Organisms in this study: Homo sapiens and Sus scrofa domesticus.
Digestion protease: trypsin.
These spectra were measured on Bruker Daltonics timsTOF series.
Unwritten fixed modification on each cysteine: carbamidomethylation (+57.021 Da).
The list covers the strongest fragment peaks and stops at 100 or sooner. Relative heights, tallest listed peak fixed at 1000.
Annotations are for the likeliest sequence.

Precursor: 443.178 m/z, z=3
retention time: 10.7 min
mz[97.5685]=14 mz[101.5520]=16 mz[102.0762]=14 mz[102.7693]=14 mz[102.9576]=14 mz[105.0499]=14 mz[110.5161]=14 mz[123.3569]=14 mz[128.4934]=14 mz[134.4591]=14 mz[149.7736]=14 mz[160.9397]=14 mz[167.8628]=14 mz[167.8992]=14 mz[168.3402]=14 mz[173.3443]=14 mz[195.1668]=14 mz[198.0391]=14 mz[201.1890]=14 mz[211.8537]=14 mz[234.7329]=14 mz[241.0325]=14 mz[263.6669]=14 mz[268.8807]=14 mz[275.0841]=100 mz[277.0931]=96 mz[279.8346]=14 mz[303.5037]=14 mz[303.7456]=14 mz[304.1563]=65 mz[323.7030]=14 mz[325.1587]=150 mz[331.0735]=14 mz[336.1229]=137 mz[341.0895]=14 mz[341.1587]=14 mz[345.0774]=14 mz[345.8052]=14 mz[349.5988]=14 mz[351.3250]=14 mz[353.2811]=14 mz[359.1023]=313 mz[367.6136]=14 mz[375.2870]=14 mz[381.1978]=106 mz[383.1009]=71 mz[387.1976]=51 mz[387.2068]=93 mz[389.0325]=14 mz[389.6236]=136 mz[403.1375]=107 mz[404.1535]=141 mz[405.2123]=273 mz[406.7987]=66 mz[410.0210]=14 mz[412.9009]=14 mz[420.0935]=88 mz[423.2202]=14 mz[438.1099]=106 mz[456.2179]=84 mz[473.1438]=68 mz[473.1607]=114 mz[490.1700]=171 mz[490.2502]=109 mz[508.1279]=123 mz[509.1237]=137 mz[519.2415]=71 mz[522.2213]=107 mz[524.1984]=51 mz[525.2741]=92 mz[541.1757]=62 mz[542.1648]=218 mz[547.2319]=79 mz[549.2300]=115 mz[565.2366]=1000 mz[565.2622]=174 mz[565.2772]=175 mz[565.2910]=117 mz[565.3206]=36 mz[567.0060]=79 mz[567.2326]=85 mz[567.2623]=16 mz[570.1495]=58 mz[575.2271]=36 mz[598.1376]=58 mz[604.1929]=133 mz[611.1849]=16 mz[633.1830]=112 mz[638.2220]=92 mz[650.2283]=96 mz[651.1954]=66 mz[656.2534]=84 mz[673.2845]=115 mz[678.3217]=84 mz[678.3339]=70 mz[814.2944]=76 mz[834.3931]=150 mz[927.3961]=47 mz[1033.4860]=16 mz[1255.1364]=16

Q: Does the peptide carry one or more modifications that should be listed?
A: Modifications to report: none.

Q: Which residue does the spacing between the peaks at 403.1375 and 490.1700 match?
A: The distance between the peaks is 87.0325, which fits the residue mass of serine (S), 87.0320.

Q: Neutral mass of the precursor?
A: (m/z − 1.00728) × 3 = 1326.512 Da.

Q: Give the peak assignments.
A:
- b2, 275.0841
- y2, 304.1563
- y3-H2O, 387.1976
- b3, 403.1375
- y3, 405.2123
- b4-NH3, 473.1438
- b4, 490.1700
- y4-H2O, 547.2319
- y4, 565.2366
- b5-NH3, 633.1830
- y5, 678.3217

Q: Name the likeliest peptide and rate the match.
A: NCQSCLCTER 99%

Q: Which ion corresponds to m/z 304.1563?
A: At m/z 304.1563: y2, corresponding to the last 2 residues (ER), charge 1+.

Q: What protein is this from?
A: Mucin-5AC (MUC5AC, P98088, Homo sapiens), residues 1255 to 1264.

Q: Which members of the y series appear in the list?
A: y2, y3, y4 and y5.

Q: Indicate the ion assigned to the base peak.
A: It is y4 at m/z 565.2366: the last 4 residues (CTER), charge 1+.